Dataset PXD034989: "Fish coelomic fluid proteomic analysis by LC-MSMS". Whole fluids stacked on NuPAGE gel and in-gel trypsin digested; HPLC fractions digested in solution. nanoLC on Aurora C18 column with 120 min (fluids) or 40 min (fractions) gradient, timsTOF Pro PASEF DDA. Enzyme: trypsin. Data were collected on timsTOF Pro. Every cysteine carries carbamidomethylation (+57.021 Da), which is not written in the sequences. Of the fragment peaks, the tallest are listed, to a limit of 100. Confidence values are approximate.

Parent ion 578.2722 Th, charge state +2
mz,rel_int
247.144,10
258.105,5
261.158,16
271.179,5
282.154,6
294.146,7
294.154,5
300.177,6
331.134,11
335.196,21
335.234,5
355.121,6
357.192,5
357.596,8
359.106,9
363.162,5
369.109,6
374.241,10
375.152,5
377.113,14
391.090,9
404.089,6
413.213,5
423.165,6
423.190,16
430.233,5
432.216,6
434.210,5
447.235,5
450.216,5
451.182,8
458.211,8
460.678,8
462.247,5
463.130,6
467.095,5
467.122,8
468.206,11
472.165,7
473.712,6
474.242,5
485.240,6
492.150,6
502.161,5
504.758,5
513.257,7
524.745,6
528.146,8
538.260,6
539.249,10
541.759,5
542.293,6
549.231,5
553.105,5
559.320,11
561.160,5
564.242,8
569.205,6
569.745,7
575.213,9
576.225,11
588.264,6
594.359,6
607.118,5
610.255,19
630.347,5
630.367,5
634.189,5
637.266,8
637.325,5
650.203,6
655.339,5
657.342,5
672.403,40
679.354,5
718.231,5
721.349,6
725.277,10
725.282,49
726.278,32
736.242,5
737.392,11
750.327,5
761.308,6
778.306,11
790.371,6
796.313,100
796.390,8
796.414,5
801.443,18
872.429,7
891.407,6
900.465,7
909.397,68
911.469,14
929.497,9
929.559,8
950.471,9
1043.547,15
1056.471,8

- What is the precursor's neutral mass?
  Neutral mass: 1154.530 Da; formula: (m/z − 1.00728) × 2.

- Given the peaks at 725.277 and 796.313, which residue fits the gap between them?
  The residue mass of alanine (A) is 71.037, which matches the gap of 71.036.

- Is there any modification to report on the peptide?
  None to report.

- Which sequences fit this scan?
  VFIADCDTSK
Confidence: near certain

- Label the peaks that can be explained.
  796.313: y7 | 909.397: y8 | 335.196: y3 | 610.255: y5 | 377.113: int. CDT | 778.306: y7-H2O | 725.277: y6 | 247.144: b2 | 391.090: int. DCD | 1056.471: y9 | 432.216: y4-H2O | 450.216: y4

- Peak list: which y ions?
  y3, y4, y5, y6, y7, y8 and y9.

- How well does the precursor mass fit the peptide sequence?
  m/z calculated: 578.2712. Resulting error: +1.8 ppm.

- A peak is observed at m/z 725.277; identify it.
  The peak at m/z 725.277 comes from y6, that is, the last 6 residues (DCDTSK), charge 1+.

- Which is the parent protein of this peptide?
  Polypeptide N-acetylgalactosaminyltransferase (LOC110534498, A0A8C7P2M5, Oncorhynchus mykiss), residues 630 to 639; number of other genes with the same peptide: 6.